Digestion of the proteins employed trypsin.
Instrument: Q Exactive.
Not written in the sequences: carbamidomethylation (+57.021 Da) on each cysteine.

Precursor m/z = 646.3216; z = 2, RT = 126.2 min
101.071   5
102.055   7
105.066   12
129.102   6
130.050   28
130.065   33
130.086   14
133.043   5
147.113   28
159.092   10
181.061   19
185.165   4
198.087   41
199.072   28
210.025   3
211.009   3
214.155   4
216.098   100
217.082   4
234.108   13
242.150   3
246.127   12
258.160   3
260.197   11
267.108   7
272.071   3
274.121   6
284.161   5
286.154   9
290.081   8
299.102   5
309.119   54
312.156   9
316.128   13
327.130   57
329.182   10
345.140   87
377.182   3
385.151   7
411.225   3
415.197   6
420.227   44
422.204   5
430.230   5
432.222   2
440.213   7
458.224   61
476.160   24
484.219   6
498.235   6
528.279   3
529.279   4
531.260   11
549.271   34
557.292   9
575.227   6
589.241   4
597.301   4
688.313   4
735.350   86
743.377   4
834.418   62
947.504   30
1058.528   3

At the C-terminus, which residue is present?
That is lysine (K).

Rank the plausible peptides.
[Acetyl]-SSQLVWECIK (confidence 0.99)

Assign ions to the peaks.
147.113 y1, 260.197 y2, 420.227 y3, 549.271 y4, 735.350 y5, 834.418 y6, 947.504 y7, 130.050 b1, 217.082 b2, 345.140 b3, 458.224 b4, 557.292 b5, 743.377 b6, 129.102 y1-H2O, 130.086 y1-NH3, 531.260 y4-H2O, 1058.528 y8-NH3, 529.279 y8-H2O²⁺, 199.072 b2-H2O, 327.130 b3-H2O, 440.213 b4-H2O, 102.055 a1, 430.230 a4, 198.087 internal SQ-H2O, 214.155 internal QL-CO, 216.098 internal SQ, 242.150 internal QL, 246.127 internal CI-CO, 258.160 internal VW-CO, 272.071 internal EC-H2O, 274.121 internal CI, 286.154 internal VW, 290.081 internal EC, 316.128 internal WE, 329.182 internal SQL, 415.197 internal VWE, 476.160 internal WEC, 528.279 internal LVWE, 575.227 internal VWEC, 589.241 internal WECI, 101.071 imm. Q, 133.043 imm. C(cam), 159.092 imm. W

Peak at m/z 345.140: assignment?
The peak at m/z 345.140 is b3: the first 3 residues (SSQ), charge 1+.

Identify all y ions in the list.
y1, y2, y3, y4, y5, y6 and y7.